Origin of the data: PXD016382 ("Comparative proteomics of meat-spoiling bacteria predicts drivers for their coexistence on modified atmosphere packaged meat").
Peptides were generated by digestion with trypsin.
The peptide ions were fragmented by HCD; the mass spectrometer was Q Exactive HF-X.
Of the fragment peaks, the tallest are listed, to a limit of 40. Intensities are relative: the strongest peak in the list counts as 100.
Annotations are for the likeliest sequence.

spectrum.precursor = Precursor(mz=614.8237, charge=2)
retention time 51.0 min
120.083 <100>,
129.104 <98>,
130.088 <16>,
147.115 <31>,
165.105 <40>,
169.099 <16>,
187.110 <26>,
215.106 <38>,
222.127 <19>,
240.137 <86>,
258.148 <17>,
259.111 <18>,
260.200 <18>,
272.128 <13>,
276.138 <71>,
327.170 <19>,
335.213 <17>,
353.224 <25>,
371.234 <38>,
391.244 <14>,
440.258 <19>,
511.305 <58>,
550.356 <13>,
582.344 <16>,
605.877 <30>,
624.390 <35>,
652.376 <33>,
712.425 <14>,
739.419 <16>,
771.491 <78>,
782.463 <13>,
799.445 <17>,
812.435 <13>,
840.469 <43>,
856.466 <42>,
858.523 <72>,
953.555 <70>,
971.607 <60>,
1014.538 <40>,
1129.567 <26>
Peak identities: 147.115 = y1, 260.200 = y2, 652.376 = y6, 799.445 = y7, 856.466 = y8, 1014.538 = y10, 1129.567 = y11, 215.106 = b2, 272.128 = b3, 129.104 = y1-H2O, 130.088 = y1-NH3, 187.110 = a2, 120.083 = imm F
Sequence: VDGTGFGTSFLK
Match probability: 99%
Not ruled out: n/a
Modified residues: none
Theoretical neutral mass: 1227.6136 Da
Matched intensity: 35%
Bonds covered: 8 of 11
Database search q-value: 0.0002
Source protein: Phosphopentomutase (deoB, A0AAW9K3T7)
Position in protein: 375-386
Order not fixed by the main ion series: G7-F10
Likely co-fragmented peptide: FQLTDIPAAPR, 2+, precursor 614.85. Ions: 276.138 = b2, 511.305 = y5, 624.390 = y6, 739.419 = y7, 840.469 = y8, 953.555 = y9